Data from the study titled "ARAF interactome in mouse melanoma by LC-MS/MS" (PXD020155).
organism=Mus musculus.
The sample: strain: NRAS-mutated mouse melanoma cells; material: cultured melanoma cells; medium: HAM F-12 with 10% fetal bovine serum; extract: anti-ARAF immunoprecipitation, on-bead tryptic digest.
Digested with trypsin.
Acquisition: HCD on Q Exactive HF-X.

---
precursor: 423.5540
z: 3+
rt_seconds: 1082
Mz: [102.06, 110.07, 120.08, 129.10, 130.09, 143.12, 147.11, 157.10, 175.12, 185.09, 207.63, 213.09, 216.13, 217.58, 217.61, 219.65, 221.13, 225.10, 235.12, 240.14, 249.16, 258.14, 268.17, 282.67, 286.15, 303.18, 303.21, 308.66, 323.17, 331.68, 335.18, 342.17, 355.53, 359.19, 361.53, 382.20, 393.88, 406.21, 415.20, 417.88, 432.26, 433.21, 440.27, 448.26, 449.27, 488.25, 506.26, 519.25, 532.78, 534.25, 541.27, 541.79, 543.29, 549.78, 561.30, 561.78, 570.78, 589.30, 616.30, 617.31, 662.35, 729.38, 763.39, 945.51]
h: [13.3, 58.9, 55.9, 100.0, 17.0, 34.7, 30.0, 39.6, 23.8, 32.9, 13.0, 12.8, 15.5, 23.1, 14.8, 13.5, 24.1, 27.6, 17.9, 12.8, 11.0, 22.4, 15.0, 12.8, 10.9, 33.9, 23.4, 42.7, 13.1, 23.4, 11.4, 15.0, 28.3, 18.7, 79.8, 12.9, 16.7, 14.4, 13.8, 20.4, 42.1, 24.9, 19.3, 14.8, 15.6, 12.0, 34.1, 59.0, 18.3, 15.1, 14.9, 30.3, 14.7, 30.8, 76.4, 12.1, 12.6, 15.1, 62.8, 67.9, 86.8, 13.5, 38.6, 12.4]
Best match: KETFTTEERK, 99%
Chemical formula: C54H89N15O20; Calculated monoisotopic mass: 1267.6408 Da; Error: -0.5 ppm; Share of listed intensity explained: 39%; Cleavages seen: 8 of 9; Protein match: 2-oxoadipate dehydrogenase complex component E1 (Dhtkd1, A2ATU0); Protein positions: 156-165; Taxon: Mus musculus; Measured neutral mass: 1267.640 Da; Residues whose order the peaks leave open: none
Assigned peaks: imm. E at 102.06 | imm. F at 120.08 | y1-H2O at 129.10 | y1-NH3 at 130.09 | y1 at 147.11 | y3-H2O^2 at 207.63 | b2-H2O at 240.14 | b2 at 258.14 | y2 at 303.21 | y5^2 at 331.68 | b3-NH3 at 342.17 | b3 at 359.19 | y6^2 at 382.20 | precursor-NH3^3 at 417.88 | b4-H2O at 488.25 | b4 at 506.26 | y4-H2O at 543.29 | y4 at 561.30 | b9^2 at 561.78 | y9^2 at 570.78 | b5-H2O at 589.30 | y5 at 662.35 | y6 at 763.39